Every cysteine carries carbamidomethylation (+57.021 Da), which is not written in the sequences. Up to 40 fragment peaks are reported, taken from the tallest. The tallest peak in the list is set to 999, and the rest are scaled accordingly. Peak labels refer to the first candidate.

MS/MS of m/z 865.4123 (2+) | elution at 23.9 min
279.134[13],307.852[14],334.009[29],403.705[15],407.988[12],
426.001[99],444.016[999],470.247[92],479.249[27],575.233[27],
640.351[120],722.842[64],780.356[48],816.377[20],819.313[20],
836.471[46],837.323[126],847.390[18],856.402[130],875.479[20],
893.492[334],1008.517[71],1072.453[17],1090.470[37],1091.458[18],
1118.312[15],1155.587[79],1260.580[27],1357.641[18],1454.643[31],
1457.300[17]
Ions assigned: {"470.247": "y4", "640.351": "y6", "836.471": "y8", "893.492": "y9", "1008.517": "y10", "1155.587": "y11", "1357.641": "y13", "722.842": "y14²⁺", "780.356": "y15²⁺", "575.233": "b6", "837.323": "b8", "1090.470": "b11", "1260.580": "b13", "1454.643": "b15", "875.479": "y9-H2O", "819.313": "b8-H2O", "1072.453": "b11-H2O", "856.402": "prec-H2O²⁺"}
Rank 1: VADSSDFDGPVGIGHTR (0.99)
Mods: none
Formula: C73H112N22O27
Matched intensity: 50%
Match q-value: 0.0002
Source protein: Glutamine--fructose-6-phosphate aminotransferase [isomerizing] (glmS, P64227)
Neutral mass: 1728.810 Da
Order not shown by the fragments: V1-A2, S5-D6, P10-V11, G12-I13, G14-H15, T16-R17

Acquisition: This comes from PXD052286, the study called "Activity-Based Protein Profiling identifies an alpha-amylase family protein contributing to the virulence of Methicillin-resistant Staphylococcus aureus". Sample source (organism): Staphylococcus aureus. Proteins were proteolysed with trypsin. Fragmentation was carried out by CID, with LTQ Orbitrap as the instrument.